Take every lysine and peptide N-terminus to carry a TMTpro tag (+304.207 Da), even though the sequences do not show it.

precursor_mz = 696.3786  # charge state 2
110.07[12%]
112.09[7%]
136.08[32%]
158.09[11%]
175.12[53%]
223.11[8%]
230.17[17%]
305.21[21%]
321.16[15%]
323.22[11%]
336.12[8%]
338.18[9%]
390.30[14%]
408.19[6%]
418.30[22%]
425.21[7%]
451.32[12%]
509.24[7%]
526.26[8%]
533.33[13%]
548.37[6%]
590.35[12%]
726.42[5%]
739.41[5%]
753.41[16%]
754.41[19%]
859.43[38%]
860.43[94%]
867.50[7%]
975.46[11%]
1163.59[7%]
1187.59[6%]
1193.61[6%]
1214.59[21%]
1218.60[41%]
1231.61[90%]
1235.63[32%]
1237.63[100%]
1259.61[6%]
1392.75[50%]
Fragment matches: {"y1": 175.12, "y2": 338.18, "y3": 425.21, "y4": 526.26, "y7": 859.43, "b1": 418.30, "b2": 533.33, "b3": 590.35, "b4": 753.41, "y1-NH3": 158.09, "y2-NH3": 321.16, "y3-NH3": 408.19, "y4-NH3": 509.24, "a1": 390.30, "DGY internal": 336.12, "imm R-NH3": 112.09, "imm Y": 136.08, "intact tag": 305.21}
Likeliest peptide: IDGYITSYR - 99%
Theoretical neutral mass: 1390.7417 Da
Mass error: +0.7 ppm
Backbone bonds with an ion: 8 of 8
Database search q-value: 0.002
Organism: Homo sapiens
Residues whose order the peaks leave open: none

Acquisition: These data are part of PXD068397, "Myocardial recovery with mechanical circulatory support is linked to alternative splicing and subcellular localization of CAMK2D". The sample was taken from Homo sapiens. The digest was prepared with trypsin. Mass spectrometer: Q Exactive HF-X. Charge deconvolution was applied to those fragments whose charge was readable.